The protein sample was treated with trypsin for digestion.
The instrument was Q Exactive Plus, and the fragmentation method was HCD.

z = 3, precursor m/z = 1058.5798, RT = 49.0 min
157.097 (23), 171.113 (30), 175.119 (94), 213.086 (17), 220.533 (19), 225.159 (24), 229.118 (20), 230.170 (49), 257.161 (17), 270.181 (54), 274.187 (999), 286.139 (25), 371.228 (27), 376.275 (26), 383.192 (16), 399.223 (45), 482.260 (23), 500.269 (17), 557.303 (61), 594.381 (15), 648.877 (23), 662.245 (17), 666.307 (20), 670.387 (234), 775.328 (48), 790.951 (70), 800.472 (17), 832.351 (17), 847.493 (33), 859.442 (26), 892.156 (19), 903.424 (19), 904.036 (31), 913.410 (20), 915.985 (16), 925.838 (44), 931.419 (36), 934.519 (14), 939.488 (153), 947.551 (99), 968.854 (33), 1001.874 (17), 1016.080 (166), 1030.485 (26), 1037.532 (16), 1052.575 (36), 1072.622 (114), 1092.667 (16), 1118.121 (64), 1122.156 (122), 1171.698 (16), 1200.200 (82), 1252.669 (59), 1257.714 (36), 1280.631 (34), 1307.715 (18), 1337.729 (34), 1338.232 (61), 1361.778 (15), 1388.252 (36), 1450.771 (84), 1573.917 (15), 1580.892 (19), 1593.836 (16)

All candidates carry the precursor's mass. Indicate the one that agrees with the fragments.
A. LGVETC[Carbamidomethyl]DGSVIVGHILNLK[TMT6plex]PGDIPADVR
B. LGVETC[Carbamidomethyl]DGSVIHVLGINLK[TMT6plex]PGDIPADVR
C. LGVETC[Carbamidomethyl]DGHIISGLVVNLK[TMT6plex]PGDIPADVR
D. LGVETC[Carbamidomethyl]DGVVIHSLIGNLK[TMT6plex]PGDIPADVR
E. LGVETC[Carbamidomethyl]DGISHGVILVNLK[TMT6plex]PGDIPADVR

D (LGVETC[Carbamidomethyl]DGVVIHSLIGNLK[TMT6plex]PGDIPADVR). How many b and y ions does each candidate match? 20 for A, 22 for B, 20 for C, 32 for D and 20 for E.

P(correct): 0.99
Peak labels: 157.097 (internal GV), 171.113 (b2), 175.119 (y1), 229.118 (internal VE), 230.170 (tag ion), 257.161 (y2-NH3), 270.181 (b3), 274.187 (y2), 286.139 (internal GVE), 371.228 (a4), 383.192 (internal PGDI), 399.223 (b4), 482.260 (b5-H2O), 500.269 (b5), 557.303 (y5), 648.877 (y10^2), 670.387 (y6), 775.328 (b7), 790.951 (y13^2), 832.351 (b8), 847.493 (y14^2), 903.424 (a9), 904.036 (y15^2), 913.410 (b9-H2O), 931.419 (b9), 939.488 (y9), 947.551 (y16^2), 968.854 (y25^3), 1001.874 (y26^3), 1016.080 (y17^2), 1030.485 (b10), 1052.575 (prec-H2O^3), 1072.622 (y18^2), 1118.121 (b19^2), 1122.156 (y19^2), 1171.698 (y20^2), 1200.200 (y21^2), 1252.669 (b22^2), 1257.714 (y22^2), 1280.631 (b12), 1337.729 (y23^2), 1338.232 (y23^2 iso1), 1388.252 (y24^2), 1450.771 (b26^2), 1580.892 (y13), 1593.836 (b15)